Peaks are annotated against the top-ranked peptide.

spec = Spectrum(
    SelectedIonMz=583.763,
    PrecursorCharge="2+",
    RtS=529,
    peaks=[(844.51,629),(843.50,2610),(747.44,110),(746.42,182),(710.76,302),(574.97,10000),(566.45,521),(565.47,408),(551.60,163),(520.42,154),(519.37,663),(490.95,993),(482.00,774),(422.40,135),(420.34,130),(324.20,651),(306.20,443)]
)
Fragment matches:
420.34	y4
843.50	y7
490.95	y8++
519.37	y9++
324.20	b3
747.44	b6
565.47	y5-H2O
482.00	y8-H2O++
306.20	b3-H2O
574.97	prec-H2O++
844.51	y7 iso1
Candidate: EGHPYYASSR (very strong)
Molecular formula: C51H71N15O17
Explained intensity: 92%
Cleavages seen: 4 of 9
Residues the ladder does not order: P4-Y6, A7-R10

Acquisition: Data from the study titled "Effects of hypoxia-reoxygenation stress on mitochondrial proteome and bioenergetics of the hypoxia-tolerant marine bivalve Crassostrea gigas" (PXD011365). Sampled organism(s): Magallana gigas. Conditions of this sample: material: gill mitochondria. The proteins underwent trypsin digestion. Ion dissociation was performed by CID. Fragments were measured at unit resolution, so match them within 0.5 m/z.